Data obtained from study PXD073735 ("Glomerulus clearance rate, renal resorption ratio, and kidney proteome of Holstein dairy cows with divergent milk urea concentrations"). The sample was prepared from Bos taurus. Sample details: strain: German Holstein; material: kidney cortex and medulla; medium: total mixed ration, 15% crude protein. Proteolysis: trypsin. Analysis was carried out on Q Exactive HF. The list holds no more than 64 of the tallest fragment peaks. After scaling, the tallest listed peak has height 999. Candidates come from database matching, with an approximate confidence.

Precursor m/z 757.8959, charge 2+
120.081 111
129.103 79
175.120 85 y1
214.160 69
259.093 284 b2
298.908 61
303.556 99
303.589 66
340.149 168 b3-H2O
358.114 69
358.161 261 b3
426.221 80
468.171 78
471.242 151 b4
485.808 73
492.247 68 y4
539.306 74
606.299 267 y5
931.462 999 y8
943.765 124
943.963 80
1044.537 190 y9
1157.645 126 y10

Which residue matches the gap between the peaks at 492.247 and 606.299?
Taking the difference yields 114.052, in agreement with asparagine (N), residue mass 114.043.

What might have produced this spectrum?
EEVLLPLDNPYGR (confidence 0.99)

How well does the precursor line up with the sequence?
That is an error of -0.3 ppm, since the calculated m/z is 757.8961.

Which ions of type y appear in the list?
y1, y4, y5, y8, y9 and y10.